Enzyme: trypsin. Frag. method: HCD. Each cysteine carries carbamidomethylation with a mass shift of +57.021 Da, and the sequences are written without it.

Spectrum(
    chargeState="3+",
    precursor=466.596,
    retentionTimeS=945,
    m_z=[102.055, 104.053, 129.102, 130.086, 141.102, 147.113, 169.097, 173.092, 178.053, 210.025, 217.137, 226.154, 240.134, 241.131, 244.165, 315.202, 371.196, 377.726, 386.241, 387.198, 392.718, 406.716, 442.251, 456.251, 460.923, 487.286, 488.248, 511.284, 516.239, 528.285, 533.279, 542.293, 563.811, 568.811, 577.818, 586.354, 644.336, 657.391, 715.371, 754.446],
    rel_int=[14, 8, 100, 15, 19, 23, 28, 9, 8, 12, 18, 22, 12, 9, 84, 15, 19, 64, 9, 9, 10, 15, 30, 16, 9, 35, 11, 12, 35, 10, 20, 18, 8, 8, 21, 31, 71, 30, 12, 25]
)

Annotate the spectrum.
129.102 (y1-H2O+) | 244.165 (y2+) | 644.336 (b5+) | 377.726 (y8++) | 516.239 (b4+) | 487.286 (y5+) | 586.354 (y6+) | 657.391 (y7+) | 169.097 (internal PA) | 754.446 (y8+) | 147.113 (y1+) | 226.154 (y2-H2O+) | 371.196 (b6++) | 141.102 (internal PA-CO) | 542.293 (b10++) | 456.251 (b8++) | 406.716 (b7++) | 130.086 (y1-NH3+) | 315.202 (y3+) | 102.055 (imm. E) | 240.134 (internal AAP) | 511.284 (internal PAVTAA) | 488.248 (a4+) | 387.198 (b3+) | 460.923 (precursor-NH3+++) | 173.092 (internal TA) | 241.131 (b2-NH3+) | 386.241 (y4+) | 568.811 (b11-H2O++)

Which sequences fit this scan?
TREEKPAVTAAPK
Certainty: secure, 99%

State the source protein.
Alpha-crystallin B chain (CRYAB, P02511), residues 162 to 174.

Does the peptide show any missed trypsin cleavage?
1 found, after R2.